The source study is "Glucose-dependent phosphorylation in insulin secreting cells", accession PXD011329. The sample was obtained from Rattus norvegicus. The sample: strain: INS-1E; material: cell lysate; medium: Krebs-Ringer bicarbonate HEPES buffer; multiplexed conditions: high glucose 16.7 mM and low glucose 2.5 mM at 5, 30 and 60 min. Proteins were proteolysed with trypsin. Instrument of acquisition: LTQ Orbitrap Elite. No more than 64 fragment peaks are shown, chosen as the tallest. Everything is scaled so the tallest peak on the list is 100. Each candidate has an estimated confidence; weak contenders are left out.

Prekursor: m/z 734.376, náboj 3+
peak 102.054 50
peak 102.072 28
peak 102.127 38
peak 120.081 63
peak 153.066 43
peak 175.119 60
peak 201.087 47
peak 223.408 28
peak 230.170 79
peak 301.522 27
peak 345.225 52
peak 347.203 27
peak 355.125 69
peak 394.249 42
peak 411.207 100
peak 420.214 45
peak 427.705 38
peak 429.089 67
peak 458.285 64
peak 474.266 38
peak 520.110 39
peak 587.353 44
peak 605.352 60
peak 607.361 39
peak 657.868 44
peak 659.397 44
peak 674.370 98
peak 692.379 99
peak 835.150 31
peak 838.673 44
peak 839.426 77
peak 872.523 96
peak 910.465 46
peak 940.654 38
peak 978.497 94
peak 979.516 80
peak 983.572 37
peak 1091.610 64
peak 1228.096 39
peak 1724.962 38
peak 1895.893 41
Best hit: [TMT6plex]-LDFSM[Oxidation]AEALNQEFLATR - confident, 99%
Modified residues: a TMT 6/10/11-plex tag on the N-terminus and oxidation on M5
Explained intensity: 39%
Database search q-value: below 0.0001
Precursor neutral mass: 2200.106 Da
Fragment assignments: 175.119 (y1) | 347.203 (y3) | 607.361 (y5) | 978.497 (y8) | 458.285 (b2) | 605.352 (b3) | 692.379 (b4) | 839.426 (b5) | 910.465 (b6) | 674.370 (b4-H2O) | 102.054 (imm. E) | 120.081 (imm. F) | 230.170 (whole tag)